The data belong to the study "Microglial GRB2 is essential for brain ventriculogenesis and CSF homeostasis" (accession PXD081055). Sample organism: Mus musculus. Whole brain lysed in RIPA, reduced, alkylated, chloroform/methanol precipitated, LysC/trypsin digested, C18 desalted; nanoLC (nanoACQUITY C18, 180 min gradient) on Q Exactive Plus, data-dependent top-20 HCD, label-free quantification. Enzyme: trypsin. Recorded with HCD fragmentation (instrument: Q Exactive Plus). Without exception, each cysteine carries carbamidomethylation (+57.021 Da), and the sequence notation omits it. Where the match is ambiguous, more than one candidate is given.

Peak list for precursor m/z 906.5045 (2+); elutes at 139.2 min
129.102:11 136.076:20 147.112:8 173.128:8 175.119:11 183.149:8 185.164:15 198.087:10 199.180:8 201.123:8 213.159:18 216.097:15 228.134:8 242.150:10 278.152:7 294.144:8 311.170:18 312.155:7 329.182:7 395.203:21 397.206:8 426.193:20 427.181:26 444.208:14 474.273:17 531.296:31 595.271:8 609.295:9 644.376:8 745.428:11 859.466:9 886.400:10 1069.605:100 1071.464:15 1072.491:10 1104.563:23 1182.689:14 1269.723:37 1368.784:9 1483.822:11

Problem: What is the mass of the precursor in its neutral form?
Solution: The neutral mass is 1810.994 Da, from (m/z − 1.00728) × 2.

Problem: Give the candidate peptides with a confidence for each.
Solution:
1. QSIDVSLPLNTLGPVMK: high, 99%

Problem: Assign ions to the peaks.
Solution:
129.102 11 y1-H2O
136.076 20 ?
147.112 8 y1
173.128 8 SI-CO internal
175.119 11 ?
183.149 8 ?
185.164 15 ?
198.087 10 b2-H2O
199.180 8 ?
201.123 8 SI internal
213.159 18 ?
216.097 15 b2
228.134 8 LN internal
242.150 10 ?
278.152 7 y2
294.144 8 ?
311.170 18 b3-H2O
312.155 7 b3-NH3
329.182 7 b3
395.203 21 ?
397.206 8 ?
426.193 20 b4-H2O
427.181 26 b4-NH3
444.208 14 b4
474.273 17 y4
531.296 31 y5
595.271 8 ?
609.295 9 ?
644.376 8 y6
745.428 11 y7
859.466 9 y8
886.400 10 ?
1069.605 100 y10
1071.464 15 ?
1072.491 10 ?
1104.563 23 ?
1182.689 14 y11
1269.723 37 y12
1368.784 9 y13
1483.822 11 y14

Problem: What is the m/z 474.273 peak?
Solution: At m/z 474.273 the ion is y4, which denotes the last 4 residues (PVMK), charge 1+.